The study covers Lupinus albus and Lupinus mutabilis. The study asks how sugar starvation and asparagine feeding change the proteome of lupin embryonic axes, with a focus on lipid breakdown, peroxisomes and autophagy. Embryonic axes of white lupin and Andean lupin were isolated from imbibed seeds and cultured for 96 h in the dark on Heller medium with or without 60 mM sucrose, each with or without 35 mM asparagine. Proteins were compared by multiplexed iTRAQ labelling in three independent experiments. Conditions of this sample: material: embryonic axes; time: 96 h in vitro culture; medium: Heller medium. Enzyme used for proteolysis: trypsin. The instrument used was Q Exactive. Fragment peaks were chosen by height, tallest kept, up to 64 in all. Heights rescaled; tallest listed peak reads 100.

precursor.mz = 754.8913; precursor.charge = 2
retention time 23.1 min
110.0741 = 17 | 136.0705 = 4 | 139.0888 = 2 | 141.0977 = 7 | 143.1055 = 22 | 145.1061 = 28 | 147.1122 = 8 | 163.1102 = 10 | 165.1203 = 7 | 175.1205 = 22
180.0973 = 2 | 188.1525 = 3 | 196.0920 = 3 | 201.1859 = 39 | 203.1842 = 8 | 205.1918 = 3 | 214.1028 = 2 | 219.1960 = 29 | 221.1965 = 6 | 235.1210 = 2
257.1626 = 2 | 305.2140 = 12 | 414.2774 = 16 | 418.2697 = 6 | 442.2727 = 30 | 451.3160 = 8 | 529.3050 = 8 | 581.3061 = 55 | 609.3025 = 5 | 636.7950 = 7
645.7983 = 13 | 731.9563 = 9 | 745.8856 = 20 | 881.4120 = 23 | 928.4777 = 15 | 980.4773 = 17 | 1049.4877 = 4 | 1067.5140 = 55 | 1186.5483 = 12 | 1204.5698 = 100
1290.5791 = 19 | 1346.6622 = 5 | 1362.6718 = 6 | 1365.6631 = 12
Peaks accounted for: {"175.1205": "y1 +R", "581.3061": "y5", "881.4120": "y9", "980.4773": "y10 +V", "1067.5140": "y11 +S", "442.2727": "b1 +(+304.21)-H", "529.3050": "b2 +S", "928.4777": "b7", "257.1626": "y2-NH3", "609.3025": "b10-H2O^2", "414.2774": "a1", "745.8856": "precursor-H2O^2", "305.2140": "cleaved tag"}
Sequence: (+304.21)-HSVGGADYGSVR
Estimated confidence: 90%
Alternative assignments: none in contention
Monoisotopic mass: 1507.7686 Da; Mass error: -0.4 ppm; Explained intensity: 41%; Cleavages seen: 5 of 11; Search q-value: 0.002; Neutral mass: 1507.768 Da